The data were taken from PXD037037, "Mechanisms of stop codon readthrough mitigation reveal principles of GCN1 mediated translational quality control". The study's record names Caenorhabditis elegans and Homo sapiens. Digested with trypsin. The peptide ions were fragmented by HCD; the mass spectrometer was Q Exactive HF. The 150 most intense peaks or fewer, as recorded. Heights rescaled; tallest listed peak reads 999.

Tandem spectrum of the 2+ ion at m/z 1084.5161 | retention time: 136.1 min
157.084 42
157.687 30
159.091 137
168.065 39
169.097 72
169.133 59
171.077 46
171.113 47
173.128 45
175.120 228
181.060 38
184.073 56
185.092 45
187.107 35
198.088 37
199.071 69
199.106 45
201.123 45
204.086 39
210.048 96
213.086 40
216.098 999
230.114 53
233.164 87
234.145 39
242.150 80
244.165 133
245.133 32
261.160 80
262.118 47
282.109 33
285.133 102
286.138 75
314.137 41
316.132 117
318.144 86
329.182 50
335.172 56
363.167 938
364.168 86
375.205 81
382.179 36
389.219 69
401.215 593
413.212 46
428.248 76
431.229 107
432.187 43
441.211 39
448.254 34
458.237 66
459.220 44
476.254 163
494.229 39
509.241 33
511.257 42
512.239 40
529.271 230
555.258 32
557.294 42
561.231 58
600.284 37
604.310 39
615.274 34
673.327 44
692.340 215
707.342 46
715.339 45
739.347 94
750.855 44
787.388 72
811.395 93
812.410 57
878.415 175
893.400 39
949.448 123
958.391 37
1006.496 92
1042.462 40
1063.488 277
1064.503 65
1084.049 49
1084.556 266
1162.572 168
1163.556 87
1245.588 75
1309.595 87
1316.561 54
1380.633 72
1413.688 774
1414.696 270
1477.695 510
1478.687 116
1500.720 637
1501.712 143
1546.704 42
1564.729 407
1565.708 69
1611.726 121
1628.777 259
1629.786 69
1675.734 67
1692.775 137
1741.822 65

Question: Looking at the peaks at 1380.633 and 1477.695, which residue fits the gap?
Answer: The spacing of 97.062 matches proline (P), whose residue mass is 97.053.

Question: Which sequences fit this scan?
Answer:
- TNFLQSPAM[Oxidation]VNAWYQPER - 0.99

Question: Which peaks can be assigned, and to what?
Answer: 159.091 = immonium W, 169.097 = int. PA, 175.120 = y1, 185.092 = int. SP, 198.088 = b2-H2O, 199.071 = b2-NH3, 216.098 = b2, 233.164 = int. FL-CO, 242.150 = int. LQ, 261.160 = int. FL, 262.118 = int. NF, 316.132 = int. PAM[Oxidation], 329.182 = int. LQS, 335.172 = a3, 363.167 = b3, 364.168 = b3 iso1, 375.205 = int. NFL, 389.219 = int. FLQ, 401.215 = y3, 448.254 = a4, 458.237 = b4-H2O, 459.220 = b4-NH3, 476.254 = b4, 511.257 = y4-H2O, 512.239 = y4-NH3, 529.271 = y4, 600.284 = int. PAM[Oxidation]VNA, 604.310 = b5, 673.327 = b6-H2O, 692.340 = y5, 739.347 = y12(2+), 878.415 = y6, 949.448 = y7, 1063.488 = y8, 1162.572 = y9, 1309.595 = y10, 1380.633 = y11, 1413.688 = y12-CH4SO, 1414.696 = y12-CH4SO iso1, 1477.695 = y12, 1478.687 = y12 iso1, 1500.720 = y13-CH4SO, 1501.712 = y13-CH4SO iso1, 1546.704 = y13-H2O, 1564.729 = y13, 1628.777 = y14-CH4SO, 1629.786 = y14-CH4SO iso1, 1675.734 = y14-NH3, 1692.775 = y14

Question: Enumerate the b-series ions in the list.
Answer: b2, b3, b4 and b5.

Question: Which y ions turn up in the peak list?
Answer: y1, y3, y4, y5, y6, y7, y8, y9, y10, y11, y12, y13 and y14.